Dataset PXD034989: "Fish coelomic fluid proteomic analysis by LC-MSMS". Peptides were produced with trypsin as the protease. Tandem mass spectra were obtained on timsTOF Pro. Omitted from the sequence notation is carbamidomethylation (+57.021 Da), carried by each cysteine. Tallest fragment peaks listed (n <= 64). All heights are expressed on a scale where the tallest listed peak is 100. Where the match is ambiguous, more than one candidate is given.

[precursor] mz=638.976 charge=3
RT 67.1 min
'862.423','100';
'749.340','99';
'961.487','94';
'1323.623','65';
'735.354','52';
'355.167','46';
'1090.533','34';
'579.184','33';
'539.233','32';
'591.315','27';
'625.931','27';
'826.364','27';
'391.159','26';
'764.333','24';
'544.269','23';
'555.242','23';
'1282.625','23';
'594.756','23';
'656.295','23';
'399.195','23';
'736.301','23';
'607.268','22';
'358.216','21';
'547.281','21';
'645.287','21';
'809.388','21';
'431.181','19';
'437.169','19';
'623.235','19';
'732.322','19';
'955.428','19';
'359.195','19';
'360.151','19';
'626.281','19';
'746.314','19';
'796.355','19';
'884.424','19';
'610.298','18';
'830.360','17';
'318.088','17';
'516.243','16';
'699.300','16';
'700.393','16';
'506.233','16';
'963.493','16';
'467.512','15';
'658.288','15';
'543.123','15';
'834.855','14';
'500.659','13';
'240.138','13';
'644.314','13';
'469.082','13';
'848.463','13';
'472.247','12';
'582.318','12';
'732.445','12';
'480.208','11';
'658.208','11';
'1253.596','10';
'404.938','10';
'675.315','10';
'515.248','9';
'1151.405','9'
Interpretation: FADLGSAYEVLSDDEKR (prob. 0.90)
Molecular formula: C83H127N21O31 | Calculated mass: 1913.9007 Da
Assigned peaks: 547.281 y4, 749.340 y6, 862.423 y7, 961.487 y8, 1090.533 y9, 884.424 y16²⁺, 1253.596 b12, 645.287 y5-NH3, 472.247 y8-H2O²⁺